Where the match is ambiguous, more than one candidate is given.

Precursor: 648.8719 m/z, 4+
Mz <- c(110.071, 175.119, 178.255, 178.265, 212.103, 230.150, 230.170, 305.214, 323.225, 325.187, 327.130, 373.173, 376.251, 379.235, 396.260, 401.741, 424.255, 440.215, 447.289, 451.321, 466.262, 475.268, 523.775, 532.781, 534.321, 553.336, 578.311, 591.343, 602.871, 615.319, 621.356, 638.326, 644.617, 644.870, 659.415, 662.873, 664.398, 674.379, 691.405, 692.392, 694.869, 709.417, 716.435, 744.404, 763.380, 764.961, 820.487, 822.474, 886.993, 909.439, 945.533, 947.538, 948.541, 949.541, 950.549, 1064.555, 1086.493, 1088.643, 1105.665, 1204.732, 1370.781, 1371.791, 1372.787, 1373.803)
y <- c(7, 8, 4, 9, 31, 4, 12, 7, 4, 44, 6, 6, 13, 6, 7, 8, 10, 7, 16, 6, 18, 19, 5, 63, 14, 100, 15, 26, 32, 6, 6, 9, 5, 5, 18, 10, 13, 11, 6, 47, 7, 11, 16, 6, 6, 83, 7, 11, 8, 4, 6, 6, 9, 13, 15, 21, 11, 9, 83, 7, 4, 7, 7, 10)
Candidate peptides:
* AASGTK[TMTpro]EDPNLVPSISNK[TMTpro]R, probable, 90%
Elemental formula: C99[13C]14H192N28[15N]4O36
Calculated monoisotopic mass: 2591.4528 Da
Measured neutral mass: 2591.458 Da
Stretches of unproven order: A1-K6, P13-K18
Identified fragments:
y1: 175.119
y7: 1105.665
y7++: 553.336
y8: 1204.732
y8++: 602.871
y9++: 659.415
y10++: 716.435
y11++: 764.961
y12++: 822.474
y13++: 886.993
b6: 820.487
b7++: 475.268
b8: 1064.555
b8++: 532.781
b10++: 638.326
b11++: 694.869
b12++: 744.404
y7-NH3: 1088.643
b3-H2O: 212.103
b6-H2O++: 401.741
b7-H2O++: 466.262
b8-H2O++: 523.775
prec-NH3++++: 644.617
int PNL: 325.187
int DPN: 327.130
int PNLV: 424.255
int DPNL: 440.215
cleaved tag: 305.214
prec-NH3++++ iso1: 644.870

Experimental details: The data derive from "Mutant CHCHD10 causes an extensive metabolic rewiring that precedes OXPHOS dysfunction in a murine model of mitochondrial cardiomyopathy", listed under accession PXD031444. Material from Mus musculus was analysed. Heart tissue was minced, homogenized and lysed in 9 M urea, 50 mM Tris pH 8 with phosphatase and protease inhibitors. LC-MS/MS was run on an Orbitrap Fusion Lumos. The sample: material: heart. Proteolysis: trypsin. Which instrument and fragmentation? Orbitrap Fusion Lumos and HCD.